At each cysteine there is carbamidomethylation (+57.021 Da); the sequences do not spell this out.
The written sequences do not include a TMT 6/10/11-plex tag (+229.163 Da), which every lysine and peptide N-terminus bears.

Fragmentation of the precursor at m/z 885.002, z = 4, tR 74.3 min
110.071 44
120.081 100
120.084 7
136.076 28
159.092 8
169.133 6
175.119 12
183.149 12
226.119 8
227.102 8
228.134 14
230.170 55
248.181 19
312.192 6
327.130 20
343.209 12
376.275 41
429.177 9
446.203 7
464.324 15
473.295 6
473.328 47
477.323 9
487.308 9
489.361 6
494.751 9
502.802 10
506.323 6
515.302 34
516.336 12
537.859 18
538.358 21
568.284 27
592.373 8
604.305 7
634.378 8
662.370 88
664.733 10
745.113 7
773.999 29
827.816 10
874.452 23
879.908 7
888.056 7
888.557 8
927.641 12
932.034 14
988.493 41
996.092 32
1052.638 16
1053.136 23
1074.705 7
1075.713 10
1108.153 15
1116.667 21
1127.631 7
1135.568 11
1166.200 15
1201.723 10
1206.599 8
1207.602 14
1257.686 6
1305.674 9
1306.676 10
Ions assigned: 376.275: y1, 473.328: y2, 927.641: y4, 464.324: y4^2, 1074.705: y5, 537.859: y5^2, 773.999: y7^2, 516.336: y7^3, 888.056: y9^2, 592.373: y9^3, 996.092: y11^2, 1052.638: y12^2, 1116.667: y13^2, 1166.200: y14^2, 1201.723: y15^2, 515.302: b3, 662.370: b4, 874.452: b6, 988.493: b7, 1135.568: b8, 1206.599: b9, 1305.674: b10, 1108.153: y13-NH3^2, 487.308: a3, 634.378: a4, 228.134: int(VQ), 327.130: int(PDN), 473.295: int(DK), 120.081: imm F, 230.170: intact tag, 538.358: y5^2 13C, 888.557: y9^2 13C, 1053.136: y12^2 13C, 1306.676: b10 13C
Rank 1: EGVFPDNFAVQISELDKDFPKPK (0.99)
PTMs: only the fixed ones
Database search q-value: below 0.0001
Species: Mus musculus
Measured neutral mass: 3535.979 Da
Residues the ladder does not order: E1-V3, P5-D6, S13-E14, L15-D16, K17-D18, P20-K21

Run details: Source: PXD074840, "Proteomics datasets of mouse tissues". Sample species: Mus musculus. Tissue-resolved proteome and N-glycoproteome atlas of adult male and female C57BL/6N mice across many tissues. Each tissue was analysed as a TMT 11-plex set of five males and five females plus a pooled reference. Recorded for this sample: strain: C57BL/6N; sex: male and female mixed in TMT set. Cleaved with trypsin. Acquisition: HCD on Orbitrap Exploris 240.